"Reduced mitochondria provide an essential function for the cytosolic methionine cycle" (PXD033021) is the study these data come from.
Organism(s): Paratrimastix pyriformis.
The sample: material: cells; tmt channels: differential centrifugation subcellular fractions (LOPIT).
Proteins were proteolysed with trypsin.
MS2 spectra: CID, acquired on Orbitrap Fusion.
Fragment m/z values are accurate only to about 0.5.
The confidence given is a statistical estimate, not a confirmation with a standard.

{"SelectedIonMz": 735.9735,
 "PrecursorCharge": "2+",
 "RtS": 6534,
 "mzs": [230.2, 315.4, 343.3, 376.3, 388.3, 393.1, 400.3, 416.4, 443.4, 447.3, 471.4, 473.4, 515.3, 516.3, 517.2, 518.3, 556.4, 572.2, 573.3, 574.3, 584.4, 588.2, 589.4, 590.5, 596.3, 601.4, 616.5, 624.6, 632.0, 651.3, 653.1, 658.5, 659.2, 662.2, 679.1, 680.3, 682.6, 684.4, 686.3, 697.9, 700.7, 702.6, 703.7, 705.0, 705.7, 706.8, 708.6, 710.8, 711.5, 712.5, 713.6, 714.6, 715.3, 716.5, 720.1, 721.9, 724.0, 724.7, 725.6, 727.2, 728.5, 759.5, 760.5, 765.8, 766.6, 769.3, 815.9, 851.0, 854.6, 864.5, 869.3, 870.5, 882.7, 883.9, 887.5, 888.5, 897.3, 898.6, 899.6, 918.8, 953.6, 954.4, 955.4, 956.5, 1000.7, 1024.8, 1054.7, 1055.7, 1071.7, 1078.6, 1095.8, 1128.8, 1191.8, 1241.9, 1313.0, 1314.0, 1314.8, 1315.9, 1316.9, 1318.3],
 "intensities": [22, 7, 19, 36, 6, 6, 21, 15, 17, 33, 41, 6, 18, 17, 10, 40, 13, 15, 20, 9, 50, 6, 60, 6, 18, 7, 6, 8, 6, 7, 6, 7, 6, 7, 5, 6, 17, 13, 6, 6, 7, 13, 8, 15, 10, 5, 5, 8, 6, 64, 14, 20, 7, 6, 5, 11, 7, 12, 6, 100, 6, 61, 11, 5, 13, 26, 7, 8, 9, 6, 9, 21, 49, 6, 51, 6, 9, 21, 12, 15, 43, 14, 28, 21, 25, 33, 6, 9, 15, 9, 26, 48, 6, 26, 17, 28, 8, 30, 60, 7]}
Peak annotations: {"y1": 376.3, "y2": 447.3, "y3": 518.3, "y4": 589.4, "y5": 702.6, "y6": 759.5, "y7": 887.5, "y8": 1000.7, "y9": 1071.7, "y10": 1128.8, "b1": 343.3, "b2": 400.3, "b3": 471.4, "b4": 584.4, "b5": 712.5, "b6": 769.3, "b7": 882.7, "b8": 953.6, "b9": 1024.8, "b10": 1095.8, "y7-NH3": 870.5, "y9-NH3": 1054.7, "b7-H2O": 864.5, "b10-NH3": 1078.6, "a1": 315.4, "a3": 443.4, "a4": 556.4, "precursor-H2O 2+": 727.2, "y4 isotope": 590.5, "y5 isotope": 703.7, "b5 isotope": 713.6, "y6 isotope": 760.5, "y7 isotope": 888.5, "b8 isotope": 954.4}
Top hit: (tmt)-LGAIQGLAAAK(tmt)
How sure: firm
Mods: a TMT 6/10/11-plex tag on the N-terminus and a TMT 6/10/11-plex tag on K11
Chemical formula: C61[13C]8H121N15[15N]2O17
Theoretical neutral mass: 1469.9335 Da
Precursor mass error: -0.7 ppm
Share of listed intensity explained: 56%
Cleavages seen: 10 of 10
Protein match: 3'-5' exonuclease domain-containing protein (PAPYR_2681, A0ABQ8UNW7)
Residues: 20-30
Measured neutral mass: 1469.932 Da